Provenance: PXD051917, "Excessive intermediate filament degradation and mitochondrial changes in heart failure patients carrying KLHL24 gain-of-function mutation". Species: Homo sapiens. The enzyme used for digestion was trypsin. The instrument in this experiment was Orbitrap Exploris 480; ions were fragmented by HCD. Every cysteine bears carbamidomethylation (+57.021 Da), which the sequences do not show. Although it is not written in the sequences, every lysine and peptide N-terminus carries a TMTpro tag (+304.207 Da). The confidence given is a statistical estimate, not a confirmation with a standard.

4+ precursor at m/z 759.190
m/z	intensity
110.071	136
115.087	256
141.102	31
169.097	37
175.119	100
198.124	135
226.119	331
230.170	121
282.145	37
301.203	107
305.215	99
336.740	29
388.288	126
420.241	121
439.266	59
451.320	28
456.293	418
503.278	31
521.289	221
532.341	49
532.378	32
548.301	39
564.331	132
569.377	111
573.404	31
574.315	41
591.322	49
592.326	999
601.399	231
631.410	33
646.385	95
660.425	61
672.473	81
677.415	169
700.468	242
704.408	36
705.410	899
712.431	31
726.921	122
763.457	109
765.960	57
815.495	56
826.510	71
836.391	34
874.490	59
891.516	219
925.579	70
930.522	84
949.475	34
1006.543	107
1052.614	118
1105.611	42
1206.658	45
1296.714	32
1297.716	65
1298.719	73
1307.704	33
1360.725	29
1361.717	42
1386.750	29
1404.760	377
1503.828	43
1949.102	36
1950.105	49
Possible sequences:
#1 DTAIPQPAKVPTTVDQGHIPLAR, 0.99
Chemical formula: C123[13C]14H227N33[15N]4O39 | Monoisotopic mass: 3032.7268 Da | Share of listed intensity explained: 78% | Bond coverage: 16 of 22 | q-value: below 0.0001 | Organism: Homo sapiens | Neutral mass: 3032.731 Da
Explained peaks: {"592.326": "b3", "705.410": "b4", "456.293": "y4", "1404.760": "y13", "226.119": "internal PQ", "700.468": "internal PAKV", "601.399": "internal PAK", "521.289": "b2", "891.516": "y8", "677.415": "a4", "110.071": "immonium H", "198.124": "internal PQ-CO", "564.331": "a3", "420.241": "b1", "1052.614": "y17 2+", "569.377": "y5", "763.457": "y7", "1006.543": "y9", "175.119": "y1", "305.215": "whole tag", "930.522": "b6", "826.510": "internal PQPAK", "925.579": "internal PQPAKV", "874.490": "y8-NH3", "439.266": "y4-NH3", "765.960": "b9 2+", "815.495": "b10 2+", "1206.658": "y11", "1503.828": "y14", "1105.611": "y10", "574.315": "b3-H2O", "169.097": "internal PA", "1307.704": "y12", "532.378": "internal KV", "141.102": "internal PA-CO", "503.278": "b2-H2O", "1386.750": "y13-H2O"}